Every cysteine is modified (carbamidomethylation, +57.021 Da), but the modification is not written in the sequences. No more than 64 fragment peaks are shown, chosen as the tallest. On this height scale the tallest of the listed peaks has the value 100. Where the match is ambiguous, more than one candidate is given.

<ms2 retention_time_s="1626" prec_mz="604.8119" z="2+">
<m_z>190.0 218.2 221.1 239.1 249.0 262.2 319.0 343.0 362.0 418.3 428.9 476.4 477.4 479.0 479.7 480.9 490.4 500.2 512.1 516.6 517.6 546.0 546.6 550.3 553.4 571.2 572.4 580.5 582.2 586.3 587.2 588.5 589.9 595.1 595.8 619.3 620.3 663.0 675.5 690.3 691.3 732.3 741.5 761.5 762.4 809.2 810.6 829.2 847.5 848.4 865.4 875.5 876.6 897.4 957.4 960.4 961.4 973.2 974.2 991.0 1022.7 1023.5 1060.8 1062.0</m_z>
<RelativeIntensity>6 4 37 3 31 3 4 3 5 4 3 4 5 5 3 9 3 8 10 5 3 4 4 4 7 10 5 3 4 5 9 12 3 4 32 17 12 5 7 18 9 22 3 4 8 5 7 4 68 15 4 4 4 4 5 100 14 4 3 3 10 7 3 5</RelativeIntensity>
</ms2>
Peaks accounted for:
ion	m/z
y2 +AK	218.2
y3 +T	319.0
y7	732.3
y8 +D	847.5
y9 +I	960.4
y9++	480.9
b2 +TF	249.0
b4 +ID	477.4
a2	221.1
parent-H2O++	595.8
y8 isotope	848.4
y9 isotope	961.4
What it could be:
#1 TFIDGENLTAK (confidence 99%)
Elemental formula: C53H85N13O19 | Precursor mass error: +0.6 ppm | Matched intensity: 53% | Source protein: DegV domain-containing protein (CLNEO_20180, A0A136WE38) | Location: 35-45 | Species: Anaerotignum neopropionicum | Observed mass: 1207.609 Da

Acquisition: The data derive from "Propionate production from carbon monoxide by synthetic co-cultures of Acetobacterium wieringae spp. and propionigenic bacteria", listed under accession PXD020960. The study's record names Acetobacterium wieringae and Anaerotignum neopropionicum DSM 3847. The sample: strain: Acetobacterium wieringae strain JM + Anaerotignum neopropionicum DSM 3847; material: cell pellet; treatment: carbon monoxide with 20 mM acetate; medium: basal medium with 1 mM formate, 0.1 g/L yeast extract, 20 mM acetate, CO/N2/CO2 (50:30:20) headspace; time: day 15; extract: SDS lysate, in-gel trypsin digest; fraction: gel slice 3. The peptides result from digestion with trypsin. The measurements used LTQ Orbitrap as the mass spectrometer and CID for fragmentation. Low-resolution MS/MS; allow 0.5 m/z on fragment masses.